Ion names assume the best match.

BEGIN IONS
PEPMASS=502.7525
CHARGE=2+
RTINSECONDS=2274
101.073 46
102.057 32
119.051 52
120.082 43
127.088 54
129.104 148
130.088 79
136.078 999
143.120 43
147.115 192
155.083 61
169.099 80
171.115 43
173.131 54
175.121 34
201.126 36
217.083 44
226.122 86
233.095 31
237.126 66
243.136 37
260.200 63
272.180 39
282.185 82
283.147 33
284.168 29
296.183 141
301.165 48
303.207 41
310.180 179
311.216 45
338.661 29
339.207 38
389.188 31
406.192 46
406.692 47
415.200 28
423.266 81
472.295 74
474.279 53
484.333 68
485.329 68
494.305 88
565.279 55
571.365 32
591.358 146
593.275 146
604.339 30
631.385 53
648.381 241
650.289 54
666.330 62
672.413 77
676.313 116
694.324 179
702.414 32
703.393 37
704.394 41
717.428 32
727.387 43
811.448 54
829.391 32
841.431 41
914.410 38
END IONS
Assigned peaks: 136.078: imm Y, 147.115: y1, 130.088: y1-NH3, 120.082: imm F, 727.387: y6, 303.207: y3, 841.431: y7
Proposed peptides:
1) YNNFYGVK 0.95
Mods: none
Molecular formula: C48H65N11O13
Theoretical neutral mass: 1003.4763 Da
Mass error: +14.0 ppm
Bond coverage: 4 of 7
Neutral mass: 1003.490 Da
Order not shown by the fragments: N3-Y5, G6-V7

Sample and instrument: Experimental condition: material: bacterial cells; medium: meat simulation medium; time: exponential growth phase. The digestion used trypsin. The instrument was Q Exactive HF-X, and the fragmentation method was HCD.